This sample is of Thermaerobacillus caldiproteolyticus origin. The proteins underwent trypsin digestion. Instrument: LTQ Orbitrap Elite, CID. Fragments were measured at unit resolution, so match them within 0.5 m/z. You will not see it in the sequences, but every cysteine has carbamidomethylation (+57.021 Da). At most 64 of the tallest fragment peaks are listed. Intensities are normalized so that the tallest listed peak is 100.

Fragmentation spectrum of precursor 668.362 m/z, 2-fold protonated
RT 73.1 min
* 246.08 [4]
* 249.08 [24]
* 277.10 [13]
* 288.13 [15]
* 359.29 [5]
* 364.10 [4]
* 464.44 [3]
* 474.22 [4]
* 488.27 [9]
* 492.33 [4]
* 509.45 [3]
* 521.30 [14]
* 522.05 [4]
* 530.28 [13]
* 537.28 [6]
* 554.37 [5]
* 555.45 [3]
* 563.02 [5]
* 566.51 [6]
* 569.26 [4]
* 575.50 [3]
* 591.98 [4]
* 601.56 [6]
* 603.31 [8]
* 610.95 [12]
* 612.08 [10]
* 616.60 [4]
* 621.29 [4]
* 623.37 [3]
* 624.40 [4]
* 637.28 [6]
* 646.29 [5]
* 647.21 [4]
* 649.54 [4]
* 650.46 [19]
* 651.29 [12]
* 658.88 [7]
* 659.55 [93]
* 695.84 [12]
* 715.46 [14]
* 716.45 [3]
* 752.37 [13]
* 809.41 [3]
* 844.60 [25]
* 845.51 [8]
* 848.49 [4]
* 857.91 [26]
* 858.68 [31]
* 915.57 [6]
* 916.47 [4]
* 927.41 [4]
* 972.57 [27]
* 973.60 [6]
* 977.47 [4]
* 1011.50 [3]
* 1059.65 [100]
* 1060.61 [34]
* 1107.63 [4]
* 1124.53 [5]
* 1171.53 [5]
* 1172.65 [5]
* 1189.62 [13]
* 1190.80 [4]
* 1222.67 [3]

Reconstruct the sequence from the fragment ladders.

The precursor's neutral mass is 1334.709 Da, given m/z 668.362 and charge 2+.

Reading from the C-terminal end, the y series starts at water plus a proton (19.018):
y2 246.08: +227.06 = a gap, perhaps A + R, or K/Q + V, or L/I + N
y3 359.29: +113.21 = L/I
y4 488.27: +128.98 = E
y5 601.56: +113.29 = L/I
y6 715.46: +113.90 = N
y7 844.60: +129.14 = E
y8 915.57: +70.97 = A
y9 972.57: +57.00 = G
y10 1059.65: +87.08 = S
y11 1222.67: +163.02 = Y
Whole peptide (MH+) minus the last y ion: 113.05 = L/I

b series (read from the N-terminus; start 1.007, a proton):
b2 277.10: +276.09 = a gap, perhaps E + F, or E + M(+15.99), or L/I + Y
b3 364.10: +87.00 = S
b? 492.33: +128.23 = a gap, perhaps K/Q, or A + G
b? 621.29: +128.96 = E
b? 848.49: +227.20 = a gap, perhaps A + R, or K/Q + V, or L/I + N
b? 977.47: +128.98 = E
b? 1189.62: +212.15 = a gap, perhaps D + P, or L/I + V
Last b -> MH+ - H2O (whole peptide): 128.09 = K/Q

Between the cleavages of b 1189.62 and y 246.08, by the precursor mass: 98.98 = V

The matching sequence is LYSGAENLELVK, which has a calculated mass of 1334.708 Da. These steps cannot tell L from I or K from Q.

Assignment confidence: 0.99
Assignments: 246.08 y2, 249.08 a2, 277.10 b2, 359.29 y3, 364.10 b3, 474.22 b5-18, 488.27 y4, 492.33 b5, 521.30 y10-18^2, 530.28 y10^2, 601.56 y5, 603.31 b6-18, 621.29 b6, 659.55 p-18^2, 715.46 y6, 716.45 y6 isotope, 844.60 y7, 845.51 y7 isotope, 848.49 b8, 915.57 y8, 916.47 y8 isotope, 972.57 y9, 973.60 y9 isotope, 977.47 b9, 1059.65 y10, 1060.61 y10 isotope, 1171.53 b11-18, 1172.65 b11-17, 1189.62 b11, 1190.80 b11 isotope, 1222.67 y11